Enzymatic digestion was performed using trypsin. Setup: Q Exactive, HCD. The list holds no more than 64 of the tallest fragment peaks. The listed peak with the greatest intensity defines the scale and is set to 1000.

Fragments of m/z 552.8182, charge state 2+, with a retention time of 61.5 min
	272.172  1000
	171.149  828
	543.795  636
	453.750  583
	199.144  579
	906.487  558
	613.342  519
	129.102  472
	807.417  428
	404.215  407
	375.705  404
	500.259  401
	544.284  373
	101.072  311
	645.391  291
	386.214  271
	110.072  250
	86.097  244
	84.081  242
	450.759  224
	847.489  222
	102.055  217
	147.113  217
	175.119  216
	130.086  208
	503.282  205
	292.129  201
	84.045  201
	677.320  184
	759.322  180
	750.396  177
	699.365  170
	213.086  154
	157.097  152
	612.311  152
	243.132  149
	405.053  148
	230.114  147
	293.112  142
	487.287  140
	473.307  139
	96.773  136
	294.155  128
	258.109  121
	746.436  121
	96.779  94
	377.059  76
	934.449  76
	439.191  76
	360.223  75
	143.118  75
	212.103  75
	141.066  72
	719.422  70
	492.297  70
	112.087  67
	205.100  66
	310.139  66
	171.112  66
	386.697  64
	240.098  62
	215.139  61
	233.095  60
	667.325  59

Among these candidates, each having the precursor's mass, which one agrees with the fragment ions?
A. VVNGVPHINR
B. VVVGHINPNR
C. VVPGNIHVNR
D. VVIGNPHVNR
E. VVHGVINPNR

Answer: B, VVVGHINPNR. Number of matched b and y ions: 5 for A, 14 for B, 5 for C, 5 for D and 10 for E.

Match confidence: secure, 99%
Labelled peaks: y1+ at 175.119, y3+ at 386.214, y4+ at 500.259, y5+ at 613.342, y6+ at 750.396, y6++ at 375.705, y7+ at 807.417, y7++ at 404.215, y8+ at 906.487, y8++ at 453.750, y9++ at 503.282, b2+ at 199.144, b5+ at 492.297, b7+ at 719.422, a2+ at 171.149, VG-CO internal at 129.102, VG internal at 157.097, NP internal at 212.103, VGH internal at 294.155, imm L/I at 86.097, imm H at 110.072, imm R-NH3 at 112.087